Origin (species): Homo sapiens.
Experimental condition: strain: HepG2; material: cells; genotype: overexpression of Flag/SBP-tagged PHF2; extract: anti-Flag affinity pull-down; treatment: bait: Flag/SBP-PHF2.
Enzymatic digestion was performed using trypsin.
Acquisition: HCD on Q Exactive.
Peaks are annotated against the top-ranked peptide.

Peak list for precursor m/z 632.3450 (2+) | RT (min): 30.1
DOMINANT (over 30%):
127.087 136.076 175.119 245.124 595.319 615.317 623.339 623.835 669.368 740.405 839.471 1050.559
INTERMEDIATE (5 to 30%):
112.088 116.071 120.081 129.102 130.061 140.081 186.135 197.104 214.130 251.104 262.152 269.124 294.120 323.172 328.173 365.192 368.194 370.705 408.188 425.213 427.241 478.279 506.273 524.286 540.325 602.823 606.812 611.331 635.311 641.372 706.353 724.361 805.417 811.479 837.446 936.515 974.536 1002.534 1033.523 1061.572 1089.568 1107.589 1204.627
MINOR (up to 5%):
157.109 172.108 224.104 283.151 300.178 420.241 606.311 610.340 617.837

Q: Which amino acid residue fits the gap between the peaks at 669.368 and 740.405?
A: The difference is 71.037, which corresponds to alanine (A), residue mass 71.037.

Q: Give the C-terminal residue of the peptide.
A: The residue is arginine (R).

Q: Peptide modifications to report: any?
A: Modified: yes (carbamidomethylation on the N-terminus).

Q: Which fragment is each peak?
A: y1 +R = 175.119; y2 +S = 262.152; y3 +Y = 425.213; y4 +V = 524.286; y5 +A = 595.319; y6 +E = 724.361; y7 +I = 837.446; y8 +V = 936.515; y9 +N = 1050.559; b1 +(cam)-R = 214.130; b2 +N = 328.173; b3 +V = 427.241; b4 +I = 540.325; b5 +E = 669.368; b6 +A = 740.405; b6++ = 370.705; b7 +V = 839.471; b7++ = 420.241; b8 +Y = 1002.534; b9 +S = 1089.568; y1-H2O = 157.109; y2-NH3 = 245.124; y3-NH3 = 408.188; y4-H2O = 506.273; y6-H2O = 706.353; y9-NH3 = 1033.523; a1 = 186.135; a2 = 300.178; a5 = 641.372; a7 = 811.479; a8 = 974.536; a9 = 1061.572; parent-H2O++ = 623.339; parent-NH3++ = 623.835; int. YS = 251.104; imm. R-NH3 = 112.088; imm. Y = 136.076

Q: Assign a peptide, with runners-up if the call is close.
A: (cam)-RNVIEAVYSR (strong)

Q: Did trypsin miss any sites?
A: Missed sites: 1, after R1.